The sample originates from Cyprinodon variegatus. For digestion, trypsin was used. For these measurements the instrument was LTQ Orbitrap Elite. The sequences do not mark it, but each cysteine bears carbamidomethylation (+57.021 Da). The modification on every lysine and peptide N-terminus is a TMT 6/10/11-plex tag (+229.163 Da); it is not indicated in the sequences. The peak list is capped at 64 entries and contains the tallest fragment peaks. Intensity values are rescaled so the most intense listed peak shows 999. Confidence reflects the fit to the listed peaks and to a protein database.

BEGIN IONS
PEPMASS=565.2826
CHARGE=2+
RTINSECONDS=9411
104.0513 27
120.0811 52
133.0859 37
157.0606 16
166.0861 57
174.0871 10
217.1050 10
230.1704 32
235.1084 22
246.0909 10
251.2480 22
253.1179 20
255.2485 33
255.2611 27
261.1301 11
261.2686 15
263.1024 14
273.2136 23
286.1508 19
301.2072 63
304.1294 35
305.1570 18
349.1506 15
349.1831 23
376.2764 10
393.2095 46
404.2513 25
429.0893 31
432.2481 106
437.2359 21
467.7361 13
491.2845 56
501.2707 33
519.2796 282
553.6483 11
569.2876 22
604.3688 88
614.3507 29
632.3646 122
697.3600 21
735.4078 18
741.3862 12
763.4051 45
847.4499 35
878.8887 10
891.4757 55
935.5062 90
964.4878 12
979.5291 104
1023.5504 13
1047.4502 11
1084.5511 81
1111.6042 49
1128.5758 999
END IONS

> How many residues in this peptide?
8 residues in total.

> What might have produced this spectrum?
AMSIMNSF (very strong)

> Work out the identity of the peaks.
imm M	104.0513
imm F	120.0811
y1	166.0861
intact tag	230.1704
y2-H2O	235.1084
y2	253.1179
a1	273.2136
b1	301.2072
y3-H2O	349.1506
a2	404.2513
b2	432.2481
a3	491.2845
b3-H2O	501.2707
b3	519.2796
a4	604.3688
b4-H2O	614.3507
b4	632.3646
a5	735.4078
b5	763.4051
b7	964.4878

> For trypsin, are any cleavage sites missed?
There are none.

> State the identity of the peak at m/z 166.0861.
mz=166.0861; ion=y1; description=the last residue (F), charge 1+